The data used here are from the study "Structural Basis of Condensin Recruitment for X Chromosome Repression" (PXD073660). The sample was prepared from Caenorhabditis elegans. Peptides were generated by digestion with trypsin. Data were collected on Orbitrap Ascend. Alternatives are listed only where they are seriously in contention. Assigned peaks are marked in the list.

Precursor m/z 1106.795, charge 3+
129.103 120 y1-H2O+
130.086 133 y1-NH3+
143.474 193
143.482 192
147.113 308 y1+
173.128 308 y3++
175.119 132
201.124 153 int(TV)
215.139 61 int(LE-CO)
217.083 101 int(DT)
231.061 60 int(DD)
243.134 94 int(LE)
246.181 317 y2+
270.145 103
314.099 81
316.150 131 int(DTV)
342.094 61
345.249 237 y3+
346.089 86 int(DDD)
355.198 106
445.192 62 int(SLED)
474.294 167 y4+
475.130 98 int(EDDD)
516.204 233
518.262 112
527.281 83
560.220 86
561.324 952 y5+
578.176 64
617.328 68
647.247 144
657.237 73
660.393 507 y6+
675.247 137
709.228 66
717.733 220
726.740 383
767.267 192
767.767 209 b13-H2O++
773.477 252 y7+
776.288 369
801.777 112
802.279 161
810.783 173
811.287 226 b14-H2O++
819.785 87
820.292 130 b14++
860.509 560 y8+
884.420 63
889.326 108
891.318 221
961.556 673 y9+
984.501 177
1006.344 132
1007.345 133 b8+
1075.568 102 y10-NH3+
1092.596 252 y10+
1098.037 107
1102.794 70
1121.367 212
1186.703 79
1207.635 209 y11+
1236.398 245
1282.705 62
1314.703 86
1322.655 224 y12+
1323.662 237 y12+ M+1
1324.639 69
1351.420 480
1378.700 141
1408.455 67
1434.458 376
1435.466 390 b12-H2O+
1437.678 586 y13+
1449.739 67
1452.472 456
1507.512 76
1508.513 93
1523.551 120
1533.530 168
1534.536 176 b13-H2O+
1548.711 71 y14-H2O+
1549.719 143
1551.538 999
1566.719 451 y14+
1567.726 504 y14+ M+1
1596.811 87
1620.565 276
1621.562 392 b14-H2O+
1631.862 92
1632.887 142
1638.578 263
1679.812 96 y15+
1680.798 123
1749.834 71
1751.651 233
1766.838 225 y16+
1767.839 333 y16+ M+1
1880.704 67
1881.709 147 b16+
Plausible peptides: {"[Carbamyl]-RSDDMEDDDDDTVSLEDDDMTSLVSEVVK": "55%"}
Measured neutral mass: 3317.363 Da